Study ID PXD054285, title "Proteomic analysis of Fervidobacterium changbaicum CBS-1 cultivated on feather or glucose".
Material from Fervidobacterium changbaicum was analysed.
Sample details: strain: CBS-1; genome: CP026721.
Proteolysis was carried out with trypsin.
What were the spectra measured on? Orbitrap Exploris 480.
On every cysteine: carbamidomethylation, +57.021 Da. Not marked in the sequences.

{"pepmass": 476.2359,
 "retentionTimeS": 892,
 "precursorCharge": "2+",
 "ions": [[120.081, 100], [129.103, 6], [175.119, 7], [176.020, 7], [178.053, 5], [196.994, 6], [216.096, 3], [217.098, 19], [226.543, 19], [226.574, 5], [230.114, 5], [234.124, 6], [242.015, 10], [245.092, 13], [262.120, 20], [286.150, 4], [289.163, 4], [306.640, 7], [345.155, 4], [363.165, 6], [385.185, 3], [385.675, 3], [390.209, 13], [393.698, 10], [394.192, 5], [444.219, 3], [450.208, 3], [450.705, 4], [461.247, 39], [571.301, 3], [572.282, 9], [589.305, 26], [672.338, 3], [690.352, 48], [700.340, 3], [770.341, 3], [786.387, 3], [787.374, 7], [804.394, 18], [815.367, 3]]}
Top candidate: FNTQATNR
Assignment confidence: confident
Mods: none | Elemental formula: C39H62N14O14 | Calculated monoisotopic mass: 950.4570 Da | Precursor error: +0.3 ppm | Share of listed intensity explained: 77% | Protein: Lysozyme C (LYZ, P00698) | Measured neutral mass: 950.457 Da | Peptide ends: one end was not made by the enzyme | Order not shown by the fragments: none
Fragment matches:
m/z 175.119: y(1)
m/z 289.163: y(2)
m/z 390.209: y(3)
m/z 461.247: y(4)
m/z 589.305: y(5)
m/z 690.352: y(6)
m/z 804.394: y(7)
m/z 262.120: b(2)
m/z 363.165: b(3)
m/z 444.219: y(4)-NH3
m/z 571.301: y(5)-H2O
m/z 572.282: y(5)-NH3
m/z 286.150: y(5)-H2O++
m/z 672.338: y(6)-H2O
m/z 786.387: y(7)-H2O
m/z 787.374: y(7)-NH3
m/z 393.698: y(7)-H2O++
m/z 394.192: y(7)-NH3++
m/z 245.092: b(2)-NH3
m/z 345.155: b(3)-H2O
m/z 234.124: a(2)
m/z 216.096: internal NT
m/z 230.114: internal TQ
m/z 120.081: immonium F